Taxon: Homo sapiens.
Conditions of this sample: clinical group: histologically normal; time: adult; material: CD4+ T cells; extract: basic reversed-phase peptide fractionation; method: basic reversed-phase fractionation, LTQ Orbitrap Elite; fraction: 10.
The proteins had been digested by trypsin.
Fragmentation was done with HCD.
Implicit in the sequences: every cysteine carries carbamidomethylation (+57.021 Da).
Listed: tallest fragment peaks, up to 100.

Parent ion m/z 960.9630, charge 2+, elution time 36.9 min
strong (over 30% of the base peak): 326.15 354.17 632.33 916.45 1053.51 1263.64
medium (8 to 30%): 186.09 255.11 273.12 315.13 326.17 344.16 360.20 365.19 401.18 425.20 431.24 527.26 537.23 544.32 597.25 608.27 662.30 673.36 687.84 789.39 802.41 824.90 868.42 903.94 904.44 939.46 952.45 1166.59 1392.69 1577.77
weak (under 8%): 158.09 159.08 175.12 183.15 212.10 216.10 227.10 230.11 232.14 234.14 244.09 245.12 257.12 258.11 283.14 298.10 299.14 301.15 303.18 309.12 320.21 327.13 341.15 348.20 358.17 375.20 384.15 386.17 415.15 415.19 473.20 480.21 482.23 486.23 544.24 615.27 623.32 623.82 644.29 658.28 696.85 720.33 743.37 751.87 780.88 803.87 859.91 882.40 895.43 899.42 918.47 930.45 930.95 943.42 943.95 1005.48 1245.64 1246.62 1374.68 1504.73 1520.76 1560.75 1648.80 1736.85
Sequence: (carb)-AASAGQEPLHNEELAGAGR
Estimated probability: 99%
Competing matches: none
Modified residues: carbamylation on the N-terminus
Backbone bonds with an ion: 18 of 18
Species: Homo sapiens
Observed mass: 1919.911 Da
Residues the ladder does not order: none
Matched peaks: y1 175.12, y2 232.14, y3 303.18, y4 360.20, y5 431.24, y6 544.32, y7 673.36, y8 802.41, y9 916.45, y10 1053.51, y10++ 527.26, y11 1166.59, y12 1263.64, y12++ 632.33, y13 1392.69, y13++ 696.85, y14 1520.76, y15 1577.77, y15++ 789.39, y16 1648.80, y16++ 824.90, y18++ 903.94, b2 186.09, b3 273.12, b4 344.16, b5 401.18, b7 658.28, b9 868.42, b10 1005.48, y9-NH3 899.42, y12-H2O 1245.64, y12-NH3 1246.62, y12-H2O++ 623.32, y12-NH3++ 623.82, y13-H2O 1374.68, y13-H2O++ 687.84, y14-H2O++ 751.87, y15-NH3 1560.75, y15-NH3++ 780.88, y17-NH3++ 859.91, y18-NH3++ 895.43, b3-H2O 255.11, b4-H2O 326.15, a2 158.09, a3 245.12, precursor-NH3++ 952.45, internal AS 159.08, internal ASA-H2O 212.10, internal SAG 216.10, internal EP 227.10, internal ASA 230.11, internal NE 244.09, internal AGQ 257.12, internal QE 258.11, internal GQE 315.13, internal PLH 348.20, internal AGQE 386.17, internal PLHNEE 720.33, y18++ iso1 904.44